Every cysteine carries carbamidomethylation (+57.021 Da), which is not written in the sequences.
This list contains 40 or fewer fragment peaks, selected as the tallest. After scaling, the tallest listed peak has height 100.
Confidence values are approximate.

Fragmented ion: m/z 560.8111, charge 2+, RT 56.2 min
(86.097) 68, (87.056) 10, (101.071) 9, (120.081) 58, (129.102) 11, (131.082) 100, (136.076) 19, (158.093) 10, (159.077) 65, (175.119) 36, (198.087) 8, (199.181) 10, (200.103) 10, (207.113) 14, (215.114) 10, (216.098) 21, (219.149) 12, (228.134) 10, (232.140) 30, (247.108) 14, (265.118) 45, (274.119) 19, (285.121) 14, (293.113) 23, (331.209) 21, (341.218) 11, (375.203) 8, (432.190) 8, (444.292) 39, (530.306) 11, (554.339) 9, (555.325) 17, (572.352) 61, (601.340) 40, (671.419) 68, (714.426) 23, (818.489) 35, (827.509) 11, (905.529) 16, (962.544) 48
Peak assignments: 131.082 (a2), 86.097 (immonium L/I), 671.419 (y6), 159.077 (b2), 572.352 (y5), 120.081 (immonium F), 962.544 (y9), 444.292 (y4), 175.119 (y1), 818.489 (y7), 232.140 (y2), 331.209 (y3), 216.098 (b3), 555.325 (y5-NH3), 285.121 (b4-H2O), 341.218 (int. VQL), 228.134 (int. VQ), 215.114 (y2-NH3), 158.093 (y1-NH3), 101.071 (immonium Q), 198.087 (b3-H2O), 432.190 (b5-H2O), 375.203 (int. FVQ)
Proposed peptide: SAGSFVQLVGR
Assignment confidence: 0.99
Other contenders: none
Formula: C49H81N15O15
Precursor mass error: +3.6 ppm
Matched intensity: 72%
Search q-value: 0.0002
Precursor neutral mass: 1119.608 Da
Order not fixed by the main ion series: S1-A2

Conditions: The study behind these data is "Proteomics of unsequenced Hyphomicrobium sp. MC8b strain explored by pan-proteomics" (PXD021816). Sampled organism(s): Hyphomicrobium sp. MC8b. The sample: strain: MC8b; material: cells; medium: mineral minimal medium; time: exponential phase; genome: PRJEB40967. The proteins underwent trypsin digestion. Which instrument? Q Exactive HF.